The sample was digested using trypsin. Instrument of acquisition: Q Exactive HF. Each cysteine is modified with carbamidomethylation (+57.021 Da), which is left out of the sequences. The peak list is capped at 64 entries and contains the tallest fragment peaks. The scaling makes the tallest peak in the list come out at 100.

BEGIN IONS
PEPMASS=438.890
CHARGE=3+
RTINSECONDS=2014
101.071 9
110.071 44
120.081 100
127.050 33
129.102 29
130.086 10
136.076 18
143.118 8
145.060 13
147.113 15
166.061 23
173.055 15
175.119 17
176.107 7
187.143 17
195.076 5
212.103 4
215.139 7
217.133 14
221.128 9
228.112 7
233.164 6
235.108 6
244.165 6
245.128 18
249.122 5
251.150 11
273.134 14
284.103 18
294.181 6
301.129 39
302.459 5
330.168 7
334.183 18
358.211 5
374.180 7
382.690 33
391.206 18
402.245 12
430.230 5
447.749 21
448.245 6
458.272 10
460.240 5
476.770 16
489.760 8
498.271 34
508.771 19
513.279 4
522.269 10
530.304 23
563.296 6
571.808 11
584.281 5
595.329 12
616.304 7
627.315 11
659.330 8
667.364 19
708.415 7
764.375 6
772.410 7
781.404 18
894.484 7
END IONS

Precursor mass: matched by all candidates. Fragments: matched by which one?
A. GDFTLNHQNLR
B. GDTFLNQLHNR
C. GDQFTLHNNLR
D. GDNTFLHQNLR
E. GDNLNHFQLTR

GDFTLNHQNLR, choice A. A count of matched b and y ions gives 12 for A, 9 for B, 4 for C, 7 for D and 3 for E.

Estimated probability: 99%
Peak identities:
imm. F	120.08
imm. H	110.07
y8 2+	498.27
y6-NH3 2+	382.69
y4	530.30
y7 2+	447.75
y5	667.36
y5 2+	334.18
y6 2+	391.21
y6	781.40
int(TL-CO)	187.14
y1	175.12
b2	173.06
a2	145.06
y3	402.25
y9 2+	571.81
imm. Q	101.07
int(FT-CO)	221.13
y8-NH3 2+	489.76
int(TL)	215.14
y7	894.48
y6-NH3	764.38
y9-NH3 2+	563.30
int(FT)	249.12
y4-NH3	513.28